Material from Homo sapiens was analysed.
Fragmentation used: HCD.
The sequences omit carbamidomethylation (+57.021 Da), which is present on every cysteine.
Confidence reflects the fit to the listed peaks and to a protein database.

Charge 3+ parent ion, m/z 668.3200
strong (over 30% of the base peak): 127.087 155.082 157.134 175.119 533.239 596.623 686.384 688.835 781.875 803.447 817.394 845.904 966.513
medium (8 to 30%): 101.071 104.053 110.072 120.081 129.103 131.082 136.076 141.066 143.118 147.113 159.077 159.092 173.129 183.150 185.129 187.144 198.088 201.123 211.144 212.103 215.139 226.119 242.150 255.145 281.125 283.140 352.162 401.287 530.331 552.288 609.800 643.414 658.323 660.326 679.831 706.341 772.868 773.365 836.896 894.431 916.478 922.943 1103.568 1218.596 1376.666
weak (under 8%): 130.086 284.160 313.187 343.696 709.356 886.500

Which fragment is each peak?
175.119 = y1, 401.287 = y3, 530.331 = y4, 643.414 = y5, 803.447 = y6, 966.513 = y7, 1103.568 = y8, 552.288 = y8++, 1218.596 = y9, 609.800 = y9++, 660.326 = y10++, 1376.666 = y11, 688.835 = y11++, 781.875 = y12++, 817.394 = y13++, 845.904 = y14++, 894.431 = y15++, 596.623 = y15+++, 922.943 = y16++, 159.077 = b2, 679.831 = y11-H2O++, 772.868 = y12-H2O++, 773.365 = y12-NH3++, 836.896 = y14-H2O++, 141.066 = b2-H2O, 198.088 = b3-H2O, 352.162 = b5-H2O, 131.082 = a2, 127.087 = int GP-CO, 155.082 = int GP, 212.103 = int GPG, 226.119 = int PGA, 283.140 = int GPGA, 110.072 = imm(H), 136.076 = imm(Y), 159.092 = imm(W)

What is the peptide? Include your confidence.
ASGPGAWGTDHYCLELLR [high, 99%]